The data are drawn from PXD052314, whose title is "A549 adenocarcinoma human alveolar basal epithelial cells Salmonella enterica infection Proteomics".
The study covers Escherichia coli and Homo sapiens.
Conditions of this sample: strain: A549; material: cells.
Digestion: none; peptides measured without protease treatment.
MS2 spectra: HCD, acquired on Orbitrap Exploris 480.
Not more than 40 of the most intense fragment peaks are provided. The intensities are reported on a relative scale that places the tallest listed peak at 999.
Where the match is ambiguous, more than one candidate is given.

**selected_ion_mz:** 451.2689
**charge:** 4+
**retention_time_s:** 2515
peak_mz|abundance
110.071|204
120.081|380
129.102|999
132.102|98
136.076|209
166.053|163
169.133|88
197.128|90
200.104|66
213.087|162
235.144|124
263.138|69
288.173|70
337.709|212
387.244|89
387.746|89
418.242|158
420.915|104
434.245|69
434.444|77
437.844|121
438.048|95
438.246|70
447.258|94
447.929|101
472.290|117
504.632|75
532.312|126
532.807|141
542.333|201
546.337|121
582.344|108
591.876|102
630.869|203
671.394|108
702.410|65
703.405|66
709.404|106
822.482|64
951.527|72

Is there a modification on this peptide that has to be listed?
No.

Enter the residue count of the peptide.
Peptide length = 16 residues.

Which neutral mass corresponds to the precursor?
The expression (m/z − 1.00728) × 4 evaluates to 1801.046 Da.

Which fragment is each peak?
mz,ion
136.076,imm Y
418.242,y4
420.915,y11+++
532.807,y9++
542.333,b5
546.337,y5
582.344,y10++
630.869,y11++
709.404,y6
822.482,y7
951.527,y8

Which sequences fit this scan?
KDVAKPVIELYKSRGV [confident, 99%]

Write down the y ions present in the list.
y4, y5, y6, y7, y8, y9, y10 and y11.

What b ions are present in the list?
b5.